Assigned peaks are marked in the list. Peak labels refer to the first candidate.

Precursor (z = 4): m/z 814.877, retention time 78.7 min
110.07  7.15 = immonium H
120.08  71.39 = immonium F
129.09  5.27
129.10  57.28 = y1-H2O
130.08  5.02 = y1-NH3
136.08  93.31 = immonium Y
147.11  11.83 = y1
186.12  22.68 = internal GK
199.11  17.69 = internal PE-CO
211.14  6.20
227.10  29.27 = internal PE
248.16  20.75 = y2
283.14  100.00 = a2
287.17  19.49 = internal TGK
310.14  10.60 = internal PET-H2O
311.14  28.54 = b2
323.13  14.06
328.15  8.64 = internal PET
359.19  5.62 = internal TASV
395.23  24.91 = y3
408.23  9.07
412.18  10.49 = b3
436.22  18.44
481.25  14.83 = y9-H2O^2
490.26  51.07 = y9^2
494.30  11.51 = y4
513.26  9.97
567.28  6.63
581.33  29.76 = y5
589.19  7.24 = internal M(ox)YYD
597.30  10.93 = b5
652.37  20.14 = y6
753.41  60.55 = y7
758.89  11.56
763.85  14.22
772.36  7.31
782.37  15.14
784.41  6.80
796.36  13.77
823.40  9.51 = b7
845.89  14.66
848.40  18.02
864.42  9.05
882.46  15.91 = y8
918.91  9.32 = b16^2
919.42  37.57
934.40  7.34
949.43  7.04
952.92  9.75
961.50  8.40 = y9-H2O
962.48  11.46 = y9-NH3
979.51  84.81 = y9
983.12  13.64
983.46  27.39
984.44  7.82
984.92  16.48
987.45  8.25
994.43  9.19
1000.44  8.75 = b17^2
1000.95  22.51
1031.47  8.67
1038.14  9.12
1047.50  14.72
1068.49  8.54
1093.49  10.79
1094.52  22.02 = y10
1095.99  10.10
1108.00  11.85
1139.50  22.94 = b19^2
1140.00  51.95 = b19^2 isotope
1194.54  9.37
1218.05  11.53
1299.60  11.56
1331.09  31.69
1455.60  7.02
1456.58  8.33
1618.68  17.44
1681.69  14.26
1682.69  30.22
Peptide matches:
  FYTGKPEPFEEAGHVM(ox)YYDPETASVFTK (99%)
Elemental formula: C151H210N32O47S | Precursor neutral mass: 3255.479 Da | Order not shown by the fragments: F1-Y2, G4-K5, P6-E7, P8-M16

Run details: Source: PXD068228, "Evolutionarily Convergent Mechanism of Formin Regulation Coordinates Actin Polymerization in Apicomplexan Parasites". The analysed material came from Toxoplasma gondii ME49. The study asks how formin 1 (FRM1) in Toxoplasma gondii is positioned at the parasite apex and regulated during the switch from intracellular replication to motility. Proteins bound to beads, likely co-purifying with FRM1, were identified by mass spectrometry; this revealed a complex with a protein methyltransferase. Recorded for this sample: strain: ME49; extract: in-gel tryptic digest. The enzyme used for digestion was trypsin. The mass spectrometer was Orbitrap Eclipse.